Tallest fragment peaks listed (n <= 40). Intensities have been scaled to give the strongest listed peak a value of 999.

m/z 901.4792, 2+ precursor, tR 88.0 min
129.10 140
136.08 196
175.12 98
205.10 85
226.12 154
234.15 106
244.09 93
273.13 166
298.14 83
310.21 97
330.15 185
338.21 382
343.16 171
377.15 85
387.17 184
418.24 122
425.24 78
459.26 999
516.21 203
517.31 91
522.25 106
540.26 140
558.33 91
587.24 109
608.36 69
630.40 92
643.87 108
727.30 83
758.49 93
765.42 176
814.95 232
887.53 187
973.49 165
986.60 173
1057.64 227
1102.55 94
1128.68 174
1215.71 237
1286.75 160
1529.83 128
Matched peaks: 175.12: y1, 244.09: internal GGE, 273.13: b2, 330.15: b3, 343.16: internal VGGE, 387.17: b4, 418.24: y4, 516.21: b5, 517.31: y5, 587.24: b6, 608.36: y12++, 630.40: y6, 643.87: y13++, 727.30: b8-H2O, 758.49: y7, 765.42: y16++, 814.95: y17++, 887.53: y8, 986.60: y9, 1057.64: y10, 1128.68: y11, 1215.71: y12, 1286.75: y13, 1529.83: y16
Likeliest peptide: (+42.01)-MVGGEASAAVEKLVSGVR, probability 0.99
PTMs: acetylation on the N-terminus | Formula: C76H132N22O26S | Share of listed intensity explained: 54% | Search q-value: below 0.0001 | Protein match: CDKN2AIP N-terminal-like protein (Cdkn2aipnl, Q9D211) | Protein positions: 1-18

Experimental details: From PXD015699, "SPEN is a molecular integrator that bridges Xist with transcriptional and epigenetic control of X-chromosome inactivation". The sample material stems from Mus musculus. Sample details: material: nuclear extract; extract: GFP-trap immunoprecipitate. The proteins had been digested by trypsin. Acquisition details: instrument Q Exactive HF-X, fragmentation HCD.